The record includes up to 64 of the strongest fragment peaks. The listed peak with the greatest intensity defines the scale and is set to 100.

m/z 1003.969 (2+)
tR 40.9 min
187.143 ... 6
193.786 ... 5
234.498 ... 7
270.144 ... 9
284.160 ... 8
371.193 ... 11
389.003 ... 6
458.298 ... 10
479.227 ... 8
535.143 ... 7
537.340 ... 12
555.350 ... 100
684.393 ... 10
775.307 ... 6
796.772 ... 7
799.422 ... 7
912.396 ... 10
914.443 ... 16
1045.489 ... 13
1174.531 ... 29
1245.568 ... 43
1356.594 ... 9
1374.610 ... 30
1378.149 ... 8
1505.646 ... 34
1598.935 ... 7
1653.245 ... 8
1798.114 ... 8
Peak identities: y4 at 458.30 | y5 at 555.35 | y6 at 684.39 | y7 at 799.42 | y8 at 914.44 | y9 at 1045.49 | y10 at 1174.53 | y11 at 1245.57 | y12 at 1374.61 | y13 at 1505.65 | y5-18 at 537.34 | y12-18 at 1356.59 | b3-18 at 284.16 | b4-18 at 371.19 | a2 at 187.14
Rank 1: LTSSLMEAEMDDEPPTLK (99%)
Modified residues: none | Elemental formula: C84H139N19O33S2 | Calculated mass: 2005.9224 Da | Matched intensity: 78% | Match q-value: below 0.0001 | Organism: Chaetomium thermophilum | Neutral mass: 2005.923 Da | Order taken from the database: L1-L5, P15-K18

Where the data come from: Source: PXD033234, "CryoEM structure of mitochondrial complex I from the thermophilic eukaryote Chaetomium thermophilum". The sample was obtained from Thermochaetoides thermophila. Sample details: material: purified mitochondrial complex I. The proteins had been digested by trypsin. The peptide ions were fragmented by HCD; the mass spectrometer was Orbitrap Fusion Lumos.